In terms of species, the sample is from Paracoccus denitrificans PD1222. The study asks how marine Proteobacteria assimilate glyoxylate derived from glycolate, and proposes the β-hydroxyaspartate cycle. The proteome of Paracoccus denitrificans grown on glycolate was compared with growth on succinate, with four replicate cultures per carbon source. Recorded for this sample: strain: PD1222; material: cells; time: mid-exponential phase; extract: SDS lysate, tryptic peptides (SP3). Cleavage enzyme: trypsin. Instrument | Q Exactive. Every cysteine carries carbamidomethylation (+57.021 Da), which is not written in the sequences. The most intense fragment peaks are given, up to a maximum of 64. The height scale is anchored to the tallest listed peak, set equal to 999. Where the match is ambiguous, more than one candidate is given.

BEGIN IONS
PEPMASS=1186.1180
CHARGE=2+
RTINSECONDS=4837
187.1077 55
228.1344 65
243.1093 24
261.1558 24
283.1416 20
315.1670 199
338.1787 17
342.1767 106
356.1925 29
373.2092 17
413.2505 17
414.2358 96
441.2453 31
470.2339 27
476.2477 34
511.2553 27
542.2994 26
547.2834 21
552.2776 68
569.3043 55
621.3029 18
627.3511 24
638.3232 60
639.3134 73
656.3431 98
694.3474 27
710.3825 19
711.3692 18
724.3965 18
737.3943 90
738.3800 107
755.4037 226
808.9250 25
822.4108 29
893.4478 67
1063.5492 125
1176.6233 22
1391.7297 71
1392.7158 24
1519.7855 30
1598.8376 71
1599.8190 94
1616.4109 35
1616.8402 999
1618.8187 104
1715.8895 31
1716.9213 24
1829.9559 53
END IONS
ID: SVQVQNVPGAGGTIGLAQFASQNK (confident, 99%)
Molecular formula: C102H167N31O34 | Share of listed intensity explained: 86% | Backbone bonds with an ion: 15 of 23 | Protein match: Uncharacterized protein UPF0065 (Pden_0308, A1AYS8) | Taxon: Paracoccus denitrificans | Observed mass: 2370.221 Da | Stretches of unproven order: S1-V2, G9-A10, G11-I14, G15-L16, S21-Q22, N23-K24
Peak identities: {"187.1077": "b2", "228.1344": "int(VQ)", "243.1093": "int(QN)", "261.1558": "y2", "283.1416": "int(PGAG)", "315.1670": "b3", "342.1767": "int(VQN)", "356.1925": "int(QVQ)", "414.2358": "b4", "441.2453": "int(VQNV)", "470.2339": "int(QVQN)", "476.2477": "y4", "542.2994": "b5", "547.2834": "y5", "638.3232": "b6-H2O", "639.3134": "b6-NH3", "656.3431": "b6", "694.3474": "y6", "737.3943": "b7-H2O", "738.3800": "b7-NH3", "755.4037": "b7", "808.9250": "y17++", "822.4108": "y7", "893.4478": "y8", "1063.5492": "y10", "1391.7297": "y14", "1519.7855": "y16", "1598.8376": "y17-H2O", "1599.8190": "y17-NH3", "1616.8402": "y17", "1715.8895": "y18", "1829.9559": "y19"}